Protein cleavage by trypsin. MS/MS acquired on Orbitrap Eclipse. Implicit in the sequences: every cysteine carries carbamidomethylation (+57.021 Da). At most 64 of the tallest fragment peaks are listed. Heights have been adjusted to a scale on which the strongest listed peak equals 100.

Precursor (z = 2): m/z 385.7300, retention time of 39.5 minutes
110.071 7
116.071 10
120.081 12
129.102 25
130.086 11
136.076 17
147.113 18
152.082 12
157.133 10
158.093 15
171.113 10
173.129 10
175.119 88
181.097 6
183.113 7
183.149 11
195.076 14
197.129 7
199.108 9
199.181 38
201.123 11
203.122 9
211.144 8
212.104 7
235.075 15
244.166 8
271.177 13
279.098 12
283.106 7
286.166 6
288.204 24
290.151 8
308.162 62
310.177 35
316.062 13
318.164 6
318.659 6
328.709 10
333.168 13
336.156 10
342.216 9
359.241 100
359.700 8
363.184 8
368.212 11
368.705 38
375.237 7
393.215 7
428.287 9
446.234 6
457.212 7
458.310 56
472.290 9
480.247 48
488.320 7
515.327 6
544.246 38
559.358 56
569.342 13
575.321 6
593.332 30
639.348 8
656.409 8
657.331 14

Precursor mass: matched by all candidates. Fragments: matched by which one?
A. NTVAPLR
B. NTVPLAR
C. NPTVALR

C, namely NPTVALR.

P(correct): 99%
Ions assigned: y3 at 359.241; y1 at 175.119; y4 at 458.310; y5 at 559.358; y2 at 288.204; y1-NH3 at 158.093; b2-NH3 at 195.076; y2-NH3 at 271.177; y6 2+ at 328.709; y3-NH3 at 342.216; y6 at 656.409; b2 at 212.104